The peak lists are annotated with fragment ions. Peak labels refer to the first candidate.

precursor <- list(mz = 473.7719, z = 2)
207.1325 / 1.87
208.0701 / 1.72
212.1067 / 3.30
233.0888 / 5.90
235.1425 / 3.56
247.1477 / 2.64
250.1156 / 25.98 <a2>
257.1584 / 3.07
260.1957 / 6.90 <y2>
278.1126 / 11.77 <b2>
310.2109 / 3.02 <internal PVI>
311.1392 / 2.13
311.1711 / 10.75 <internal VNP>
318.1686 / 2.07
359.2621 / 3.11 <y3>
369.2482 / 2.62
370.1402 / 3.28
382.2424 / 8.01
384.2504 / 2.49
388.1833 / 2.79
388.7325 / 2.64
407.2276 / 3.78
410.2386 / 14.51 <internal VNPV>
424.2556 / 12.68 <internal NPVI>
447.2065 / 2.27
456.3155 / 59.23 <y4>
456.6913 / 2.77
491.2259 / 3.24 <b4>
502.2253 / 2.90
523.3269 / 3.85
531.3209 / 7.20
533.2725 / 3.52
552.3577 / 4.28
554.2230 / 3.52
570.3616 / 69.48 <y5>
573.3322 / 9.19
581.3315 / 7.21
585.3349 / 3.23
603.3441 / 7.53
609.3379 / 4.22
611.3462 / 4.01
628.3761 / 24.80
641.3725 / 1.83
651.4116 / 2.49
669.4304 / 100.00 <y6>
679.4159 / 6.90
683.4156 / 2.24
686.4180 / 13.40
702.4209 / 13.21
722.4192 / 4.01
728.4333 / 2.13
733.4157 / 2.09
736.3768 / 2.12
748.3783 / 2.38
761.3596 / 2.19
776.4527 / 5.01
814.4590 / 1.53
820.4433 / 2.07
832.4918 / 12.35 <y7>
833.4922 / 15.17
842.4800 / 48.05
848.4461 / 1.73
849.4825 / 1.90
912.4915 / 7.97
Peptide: NYVNPVIK [99%]
Elemental formula: C44H71N11O12
Theoretical neutral mass: 945.5284 Da
Mass error: +0.9 ppm
Bond coverage: 6 of 7
Source protein: Complement C5 (C5, P01031)
Location: 1265-1272
Taxon: Homo sapiens
Neutral mass: 945.529 Da
Cleavage: one end was not made by the enzyme
Order taken from the database: I7-K8

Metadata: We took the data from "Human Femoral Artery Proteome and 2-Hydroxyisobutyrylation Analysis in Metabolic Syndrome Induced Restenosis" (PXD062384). The sample was obtained from Homo sapiens. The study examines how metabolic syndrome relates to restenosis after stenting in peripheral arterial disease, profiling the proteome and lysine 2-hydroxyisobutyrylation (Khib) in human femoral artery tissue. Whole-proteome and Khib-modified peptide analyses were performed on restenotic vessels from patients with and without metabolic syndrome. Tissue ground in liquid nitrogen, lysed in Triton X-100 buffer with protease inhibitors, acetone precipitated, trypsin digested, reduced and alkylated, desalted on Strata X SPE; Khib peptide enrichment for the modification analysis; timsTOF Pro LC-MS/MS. Protease: trypsin. Data acquired on timsTOF Pro. Note that fragments of known charge are reported as if singly charged.